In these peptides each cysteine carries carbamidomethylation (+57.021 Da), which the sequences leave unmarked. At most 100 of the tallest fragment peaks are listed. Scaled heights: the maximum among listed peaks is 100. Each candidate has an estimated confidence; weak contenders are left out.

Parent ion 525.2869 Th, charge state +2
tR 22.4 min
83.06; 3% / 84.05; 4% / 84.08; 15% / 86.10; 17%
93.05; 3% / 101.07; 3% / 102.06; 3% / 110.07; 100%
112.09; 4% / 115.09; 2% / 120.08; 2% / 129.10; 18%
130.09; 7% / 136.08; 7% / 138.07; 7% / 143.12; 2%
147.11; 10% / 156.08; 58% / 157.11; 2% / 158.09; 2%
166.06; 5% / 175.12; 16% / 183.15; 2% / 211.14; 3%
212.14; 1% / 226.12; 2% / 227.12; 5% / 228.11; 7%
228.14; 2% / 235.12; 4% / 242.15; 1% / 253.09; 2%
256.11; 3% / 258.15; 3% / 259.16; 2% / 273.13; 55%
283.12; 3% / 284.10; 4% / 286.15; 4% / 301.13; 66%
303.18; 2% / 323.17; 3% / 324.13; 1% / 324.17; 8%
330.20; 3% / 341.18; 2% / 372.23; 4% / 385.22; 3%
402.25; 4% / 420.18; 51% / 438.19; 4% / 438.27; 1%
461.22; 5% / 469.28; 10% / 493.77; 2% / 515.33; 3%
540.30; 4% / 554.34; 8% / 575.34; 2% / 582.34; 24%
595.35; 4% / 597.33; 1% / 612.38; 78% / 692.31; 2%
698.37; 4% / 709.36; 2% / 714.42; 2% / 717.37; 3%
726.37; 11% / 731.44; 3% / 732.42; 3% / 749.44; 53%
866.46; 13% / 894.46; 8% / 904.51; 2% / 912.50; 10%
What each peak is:
175.12	y1+ +R
303.18	y2+ +Q
402.25	y3+ +V
515.33	y4+ +I
612.38	y5+ +P
749.44	y6+ +H
912.50	y7+ +Y
301.13	b2+ +HY
157.11	y1-H2O+
158.09	y1-NH3+
286.15	y2-NH3+
385.22	y3-NH3+
595.35	y5-NH3+
732.42	y6-NH3+
283.12	b2-H2O+
420.18	b3-H2O+
273.13	a2+
183.15	internal PI-CO
211.14	internal PI
228.14	internal VQ
235.12	internal HP
438.27	internal PIVQ
84.05	imm Q-NH3
86.10	imm L/I
101.07	imm Q
110.07	imm H
112.09	imm R-NH3
136.08	imm Y
Peptide call: HYHPIVQR
Chance of being right: 99%
Other possibilities: none
Mods: none | Theoretical neutral mass: 1048.5566 Da | Precursor error: +2.5 ppm | Share of listed intensity explained: 63% | Protein: Nucleolar complex protein 3 homolog (NOC3L, Q8WTT2) | Protein's organism: Homo sapiens | Precursor neutral mass: 1048.559 Da | Order not shown by the fragments: none

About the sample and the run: The specimen is from Homo sapiens. Conditions of this sample: material: cell line; strain: OVCAR5. The protease here was trypsin. Frag. method: HCD.